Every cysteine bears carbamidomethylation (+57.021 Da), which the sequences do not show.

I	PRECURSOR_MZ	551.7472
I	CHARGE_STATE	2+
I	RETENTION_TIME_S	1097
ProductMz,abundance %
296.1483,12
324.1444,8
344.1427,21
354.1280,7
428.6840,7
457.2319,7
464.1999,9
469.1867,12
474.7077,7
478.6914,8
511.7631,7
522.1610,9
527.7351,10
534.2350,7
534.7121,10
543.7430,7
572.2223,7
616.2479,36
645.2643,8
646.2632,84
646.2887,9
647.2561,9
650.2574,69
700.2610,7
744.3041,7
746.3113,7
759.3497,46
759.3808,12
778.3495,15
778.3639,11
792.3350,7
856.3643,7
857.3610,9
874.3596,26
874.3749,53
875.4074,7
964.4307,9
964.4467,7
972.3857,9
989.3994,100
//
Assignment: LDDLY(ph)QQK [confident, 99%]
Modified residues: phosphorylation on Y5
Elemental formula: C45H72N11O19P
Calculated mass: 1101.4744 Da
Mass error: +5.0 ppm
Explained intensity: 48%
Bond coverage: 5 of 7
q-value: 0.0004
Species: Homo sapiens
Precursor neutral mass: 1101.480 Da
Order not fixed by the main ion series: Q6-K8
Fragment ions:
| m/z | ion |
|---|---|
| 989.40 | y7 |
| 646.26 | y4 |
| 874.37 | y6 |
| 759.35 | y5 |
| 344.14 | b3 |
| 972.39 | y7-17 |
| 856.36 | y6-18 |
| 428.68 | y6-18^2 |
| 700.26 | b5 |
| 457.23 | b4 |

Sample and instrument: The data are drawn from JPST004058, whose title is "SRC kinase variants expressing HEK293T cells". The analysed material came from Homo sapiens. The sample: strain: HEK293T; material: cell lysate; extract: TiO2 phosphopeptide enrichment. The enzyme used for digestion was trypsin.